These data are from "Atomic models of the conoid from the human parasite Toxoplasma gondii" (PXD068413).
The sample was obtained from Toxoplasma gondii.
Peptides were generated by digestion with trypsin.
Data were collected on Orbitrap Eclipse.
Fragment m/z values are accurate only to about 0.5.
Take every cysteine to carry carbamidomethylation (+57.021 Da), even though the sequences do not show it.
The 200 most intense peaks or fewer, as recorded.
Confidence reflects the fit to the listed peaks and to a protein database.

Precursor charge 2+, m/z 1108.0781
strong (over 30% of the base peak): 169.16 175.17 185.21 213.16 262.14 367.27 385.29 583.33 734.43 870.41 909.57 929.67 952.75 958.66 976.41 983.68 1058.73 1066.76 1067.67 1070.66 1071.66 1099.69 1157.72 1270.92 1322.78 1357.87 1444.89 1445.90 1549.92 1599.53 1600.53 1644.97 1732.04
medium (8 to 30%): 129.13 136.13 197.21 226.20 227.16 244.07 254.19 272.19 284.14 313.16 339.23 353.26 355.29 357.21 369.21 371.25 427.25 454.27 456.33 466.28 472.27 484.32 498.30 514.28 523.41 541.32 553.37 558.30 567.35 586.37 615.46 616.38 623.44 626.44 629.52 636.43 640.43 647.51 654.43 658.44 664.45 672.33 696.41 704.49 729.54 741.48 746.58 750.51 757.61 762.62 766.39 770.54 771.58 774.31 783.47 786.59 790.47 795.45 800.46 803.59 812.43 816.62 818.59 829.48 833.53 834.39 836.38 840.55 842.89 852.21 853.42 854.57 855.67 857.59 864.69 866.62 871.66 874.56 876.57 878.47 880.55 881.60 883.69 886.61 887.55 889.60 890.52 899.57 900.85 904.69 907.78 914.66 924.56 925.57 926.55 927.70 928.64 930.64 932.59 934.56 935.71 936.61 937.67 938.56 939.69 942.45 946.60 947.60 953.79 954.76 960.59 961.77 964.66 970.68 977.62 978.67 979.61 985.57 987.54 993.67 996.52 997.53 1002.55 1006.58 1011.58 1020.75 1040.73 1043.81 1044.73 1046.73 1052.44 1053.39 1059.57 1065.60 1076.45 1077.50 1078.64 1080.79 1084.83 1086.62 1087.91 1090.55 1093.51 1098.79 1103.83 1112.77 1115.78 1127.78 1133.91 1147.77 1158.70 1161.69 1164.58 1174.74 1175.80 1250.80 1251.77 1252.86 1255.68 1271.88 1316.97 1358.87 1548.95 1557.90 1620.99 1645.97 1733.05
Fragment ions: y1 +R (175.17) | y2 +S (262.14) | y5 +SSF (583.33) | y6 +L (696.41) | y7 +S (783.47) | y8 +S (870.41) | y9 +L (983.68) | y10 +S (1070.66) | y11 +S (1157.72) | y12 +L (1270.92) | y13 +S (1357.87) | y14 +S (1444.89) | y15 +L (1557.90) | y16 +S (1644.97) | y17 +S (1732.04) | b2 +VP (197.21) | b4 +SS (371.25) | b5 +L (484.32) | b7 +SS (658.44) | b8 +L (771.58) | b11 +SSL (1058.73) | b4-H2O (353.26) | b6-H2O (553.37) | b7-H2O (640.43) | b9-H2O (840.55) | b10-H2O (927.70) | b11-H2O (1040.73) | a2 (169.16) | b11 isotope (1059.57) | y10 isotope (1071.66) | y11 isotope (1158.70) | y12 isotope (1271.88) | y13 isotope (1358.87) | y14 isotope (1445.90) | y16 isotope (1645.97) | y17 isotope (1733.05)
Call: VPSSLSSLSSLSSLSSLSSFSR, 0.99
Modifications: none
Elemental formula: C94H159N25O36
Intensity explained: 24%
Backbone bonds with an ion: 17 of 21
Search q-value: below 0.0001
Protein: CorA family Mg2+ transporter protein (TGME49_235402, S8G532)
Protein positions: 455-476
Taxon: Toxoplasma gondii
Observed mass: 2214.142 Da
Residues whose order the peaks leave open: V1-P2, S18-F20